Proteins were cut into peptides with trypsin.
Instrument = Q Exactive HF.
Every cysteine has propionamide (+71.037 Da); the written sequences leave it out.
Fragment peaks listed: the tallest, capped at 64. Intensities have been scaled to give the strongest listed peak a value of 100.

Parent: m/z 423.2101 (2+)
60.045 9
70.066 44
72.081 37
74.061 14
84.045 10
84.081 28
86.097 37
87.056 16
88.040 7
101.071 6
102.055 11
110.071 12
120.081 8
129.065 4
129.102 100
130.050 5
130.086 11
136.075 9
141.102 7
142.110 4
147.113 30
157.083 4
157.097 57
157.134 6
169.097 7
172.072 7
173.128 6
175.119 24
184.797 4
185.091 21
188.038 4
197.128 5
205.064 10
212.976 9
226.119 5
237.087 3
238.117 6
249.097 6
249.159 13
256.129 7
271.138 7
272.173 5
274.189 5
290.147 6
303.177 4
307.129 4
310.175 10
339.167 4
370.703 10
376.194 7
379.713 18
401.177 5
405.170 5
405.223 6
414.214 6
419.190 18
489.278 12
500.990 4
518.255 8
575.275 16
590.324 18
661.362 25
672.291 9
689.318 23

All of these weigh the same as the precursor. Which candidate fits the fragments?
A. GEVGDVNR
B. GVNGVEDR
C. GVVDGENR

B, i.e. GVNGVEDR. Matched fragment ions of the b and y series: 1 for A, 8 for B and 4 for C.

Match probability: 0.99
Identified fragments:
- imm V, 72.081
- imm E-H2O, 84.045
- imm N, 87.056
- imm D, 88.040
- imm E, 102.055
- a2, 129.102
- b2, 157.097
- y1, 175.119
- b3, 271.138
- y2, 290.147
- y3-H2O, 401.177
- y3, 419.190
- y4, 518.255
- y5, 575.275
- y6-NH3, 672.291
- y6, 689.318